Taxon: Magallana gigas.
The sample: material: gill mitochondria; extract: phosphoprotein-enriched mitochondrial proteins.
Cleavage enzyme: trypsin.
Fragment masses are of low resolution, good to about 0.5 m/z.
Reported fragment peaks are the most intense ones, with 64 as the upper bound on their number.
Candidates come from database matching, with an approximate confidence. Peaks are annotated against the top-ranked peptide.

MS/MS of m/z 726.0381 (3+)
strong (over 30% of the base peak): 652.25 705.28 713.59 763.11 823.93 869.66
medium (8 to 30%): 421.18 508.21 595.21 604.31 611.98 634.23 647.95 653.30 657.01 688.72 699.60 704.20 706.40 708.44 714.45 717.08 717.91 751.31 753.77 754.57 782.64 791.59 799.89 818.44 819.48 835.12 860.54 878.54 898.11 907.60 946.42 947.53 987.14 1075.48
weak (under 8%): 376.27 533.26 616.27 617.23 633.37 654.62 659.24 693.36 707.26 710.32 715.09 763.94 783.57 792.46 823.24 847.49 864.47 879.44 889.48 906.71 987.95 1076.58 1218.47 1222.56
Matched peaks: 376.27 y8²⁺; 421.18 y4; 508.21 y5; 595.21 y6; 634.23 y7-H2O; 647.95 b13-H2O²⁺; 652.25 y7; 653.30 y7 M+1; 657.01 b13²⁺; 713.59 b14²⁺; 751.31 y8; 763.11 b15²⁺; 782.64 b16-H2O²⁺; 791.59 b16²⁺; 835.12 b17²⁺; 864.47 y9; 869.66 b18-H2O²⁺; 878.54 b18²⁺; 898.11 b19-H2O²⁺; 987.14 b20²⁺
Call: GVSLDINRGETVALVGSSGC[+57.0215]GK
Estimated confidence: good
Competing matches: n/a
Formula: C89H154N28O33S
Calculated monoisotopic mass: 2175.0954 Da
Precursor error: -1.3 ppm
Bonds covered: 7 of 21
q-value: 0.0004
Neutral mass: 2175.092 Da
Residues whose order the peaks leave open: G1-A13, G19-C20, G21-K22